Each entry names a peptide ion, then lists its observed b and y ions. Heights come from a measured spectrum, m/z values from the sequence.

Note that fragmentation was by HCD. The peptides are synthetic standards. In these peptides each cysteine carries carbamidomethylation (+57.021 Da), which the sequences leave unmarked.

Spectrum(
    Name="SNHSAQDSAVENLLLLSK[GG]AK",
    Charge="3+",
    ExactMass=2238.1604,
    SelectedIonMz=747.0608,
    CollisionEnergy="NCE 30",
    Mz=[147.11,218.15,339.14,414.17,426.17,443.79,449.69,460.29,497.21,499.22,547.32,563.74,620.76,625.27,660.40,677.31,733.85,740.30,773.49,790.39,827.33,886.57,898.36,997.43,999.66,1113.70,1126.48,1240.52,1353.60,1466.69],
    rel_int=[10,11,5,3,4,2,24,22,4,20,69,27,37,10,77,69,9,9,100,3,7,76,47,30,15,15,15,15,5,2],
    ion=["y1","y2","b3","b8^2+","b4","y7^2+","b9^2+","y3","b5","b10^2+","y4","b11^2+","b12^2+","b6","y5","b13^2+","b14^2+","b7","y6","b15^2+","b8","y7","b9","b10","y8","y9","b11","b12","b13","b14"]
)

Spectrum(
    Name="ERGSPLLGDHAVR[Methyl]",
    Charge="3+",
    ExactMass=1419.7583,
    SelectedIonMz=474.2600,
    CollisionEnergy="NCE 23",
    Mz=[189.13,248.65,264.13,288.20,306.17,320.67,334.68,359.24,377.22,391.22,405.73,430.20,463.24,496.30,531.77,567.29,568.31,611.33,616.82,640.34,668.35,753.43,781.43,810.45,925.47],
    rel_int=[9,45,21,7,14,9,40,24,12,36,3,10,2,35,24,12,3,13,8,100,86,17,21,7,27],
    ion=["y1","y4^2+","b5^2+","y2","y5^2+","b6^2+","y6^2+","y3","b7^2+","y7^2+","b8^2+","b4","b9^2+","y4","b10^2+","b11^2+","y11^2+","y5","b12^2+","b6","y6","b7","y7","b8","b9"]
)

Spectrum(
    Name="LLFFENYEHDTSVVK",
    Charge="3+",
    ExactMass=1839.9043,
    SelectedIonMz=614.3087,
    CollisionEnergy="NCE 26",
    Mz=[147.11,227.18,246.18,374.24,432.28,533.33,596.29,648.36,660.81,734.34,785.42,807.88,864.42,914.46,1077.52,1191.56],
    rel_int=[6,26,4,3,1,4,6,3,13,25,2,100,15,3,2,2],
    ion=["y1","b2","y2","b3","y4","y5","y10^2+","y6","y11^2+","y12^2+","y7","y13^2+","y14^2+","y8","y9","y10"]
)

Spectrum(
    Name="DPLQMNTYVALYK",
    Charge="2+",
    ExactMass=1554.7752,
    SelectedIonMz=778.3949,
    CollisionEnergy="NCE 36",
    Mz=[147.11,213.09,310.18,326.17,423.26,454.23,494.30,585.27,593.37,699.31,756.43,800.36,857.48,963.42,971.52,1102.56,1230.62],
    rel_int=[34,100,67,58,34,28,53,6,25,4,13,7,12,5,21,23,13],
    ion=["y1","b2","y2","b3","y3","b4","y4","b5","y5","b6","y6","b7","y7","b8","y8","y9","y10"]
)

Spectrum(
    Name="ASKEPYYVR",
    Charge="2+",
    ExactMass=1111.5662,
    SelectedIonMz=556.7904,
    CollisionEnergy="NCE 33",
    Mz=[159.08,175.12,274.19,287.17,349.19,416.21,437.25,477.76,521.27,600.31,697.37,826.41,954.50,1041.54],
    rel_int=[3,10,2,5,4,15,3,5,3,4,100,29,6,1],
    ion=["b2","y1","y2","b3","y5^2+","b4","y3","y7^2+","y8^2+","y4","y5","y6","y7","y8"]
)

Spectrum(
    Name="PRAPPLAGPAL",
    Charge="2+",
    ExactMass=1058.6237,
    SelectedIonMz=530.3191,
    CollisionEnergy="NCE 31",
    Mz=[132.10,203.14,254.16,260.16,300.19,316.70,325.20,352.22,357.21,380.73,422.25,428.25,429.25,464.77,632.39,638.39,703.42,735.44,760.45,928.54],
    rel_int=[3,3,6,4,27,3,4,5,14,16,1,2,14,6,23,2,40,3,100,10],
    ion=["y1","y2","b2","b5^2+","y3","b6^2+","b3","b7^2+","y4","b8^2+","b4","y5","b9^2+","b10^2+","b6","y7","b7","y8","b8","b10"]
)

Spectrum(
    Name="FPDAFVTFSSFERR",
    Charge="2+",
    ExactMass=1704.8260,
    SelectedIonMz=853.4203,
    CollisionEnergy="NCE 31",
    Mz=[175.12,245.13,331.22,360.16,431.19,515.26,564.79,578.26,638.33,673.85,677.33,694.36,731.36,778.38,779.89,781.40,928.46,1012.48,1029.51,1128.58,1275.65,1375.62,1461.71,1531.72],
    rel_int=[17,3,15,6,12,1,2,7,3,100,7,2,28,1,20,3,4,14,9,5,3,3,1,6],
    ion=["y1","b2","y2","b3","b4","y8^2+","y9^2+","b5","y10^2+","y11^2+","b6","y5","y12^2+","b7","y13^2+","y6","y7","b9","y8","y9","y10","b12","y12","b13"]
)

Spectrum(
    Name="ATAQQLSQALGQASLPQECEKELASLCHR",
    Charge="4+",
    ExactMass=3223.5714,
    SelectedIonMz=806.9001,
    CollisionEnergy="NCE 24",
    Mz=[173.09,175.12,372.19,472.21,500.25,585.29,586.28,613.33,623.97,652.98,672.32,676.66,700.36,719.35,738.35,743.36,766.35,776.05,799.73,828.42,842.41,856.45,871.42,878.91,899.46,909.12,935.45,951.80,978.97,985.49,1012.54,1014.49,1018.17,1069.56,1078.51,1107.03,1163.57,1197.62,1199.09],
    rel_int=[4,1,5,2,7,5,13,15,2,2,3,4,3,3,8,5,1,4,4,6,3,2,13,100,18,7,13,9,47,1,7,28,3,3,8,31,5,1,3],
    ion=["b2","y1","b4","y3","b5","y4","y14^3+","b6","y15^3+","y16^3+","y5","y17^3+","b7","y18^3+","y19^3+","y6","y12^2+","y20^3+","y21^3+","b8","y22^3+","y7","y23^3+","y14^2+","b9","y24^3+","y15^2+","y25^3+","y16^2+","y8","b10","y17^2+","y27^3+","b11","y18^2+","y19^2+","y20^2+","b12","y21^2+"]
)

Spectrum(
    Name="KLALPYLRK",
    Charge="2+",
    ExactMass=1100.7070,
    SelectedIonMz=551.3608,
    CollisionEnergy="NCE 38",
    Mz=[147.11,242.19,303.21,313.22,338.71,416.30,426.31,579.36,676.41,789.50,860.54,973.62],
    rel_int=[11,6,3,8,7,3,7,5,100,23,85,50],
    ion=["y1","b2","y2","b3","y5^2+","y3","b4","y4","y5","y6","y7","y8"]
)

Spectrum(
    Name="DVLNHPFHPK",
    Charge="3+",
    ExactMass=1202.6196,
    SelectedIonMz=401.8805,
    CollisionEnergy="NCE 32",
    Mz=[147.11,215.10,244.17,313.18,381.22,381.71,438.73,495.27,528.29,544.80,625.35,762.40,876.45],
    rel_int=[20,16,82,8,18,35,18,21,10,10,100,10,5],
    ion=["y1","b2","y2","y5^2+","y3","y6^2+","y7^2+","y8^2+","y4","y9^2+","y5","y6","y7"]
)

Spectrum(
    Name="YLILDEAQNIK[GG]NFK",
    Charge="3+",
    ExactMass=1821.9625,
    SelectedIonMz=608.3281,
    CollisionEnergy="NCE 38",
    Mz=[147.11,277.15,294.18,390.24,408.22,650.36,747.39,763.45,877.49,1005.55,1076.58,1320.65],
    rel_int=[45,100,27,14,54,79,7,29,33,13,14,9],
    ion=["y1","b2","y2","b3","y3","y4","b6","y5","y6","y7","y8","y10"]
)

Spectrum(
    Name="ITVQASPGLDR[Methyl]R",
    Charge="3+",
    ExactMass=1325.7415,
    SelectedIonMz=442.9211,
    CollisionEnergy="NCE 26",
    Mz=[175.12,215.14,345.24,364.21,407.73,442.27,443.25,507.28,556.81,607.34,727.42],
    rel_int=[2,13,9,5,8,1,38,54,100,75,2],
    ion=["y1","b2","y2","y6^2+","y7^2+","b4","y8^2+","y9^2+","y10^2+","y11^2+","y6"]
)

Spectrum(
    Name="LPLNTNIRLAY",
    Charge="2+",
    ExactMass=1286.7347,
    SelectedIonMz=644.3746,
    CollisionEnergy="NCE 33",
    Mz=[182.08,211.14,253.12,324.23,438.27,461.78,518.32,522.30,539.32,553.84,587.83,635.39,653.36,749.43,850.48,922.55,964.52,1077.61,1174.66],
    rel_int=[16,46,3,6,4,12,2,15,4,5,83,13,3,24,35,4,100,62,21],
    ion=["y1","b2","y2","b3","b4","b8^2+","b9^2+","y4","b5","b10^2+","y10^2+","y5","b6","y6","y7","b8","y8","y9","y10"]
)

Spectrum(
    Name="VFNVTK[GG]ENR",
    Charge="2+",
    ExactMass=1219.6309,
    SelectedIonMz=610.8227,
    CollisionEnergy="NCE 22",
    Mz=[175.12,247.14,289.16,361.19,418.20,460.26,487.75,561.29,660.34,761.39,803.44,860.46,932.48,974.50,1121.57],
    rel_int=[5,33,11,43,19,25,65,48,26,100,7,44,7,76,7],
    ion=["y1","b2","y2","b3","y3","b4","y7^2+","y8^2+","y4","y5","b6","y6","b7","y7","y8"]
)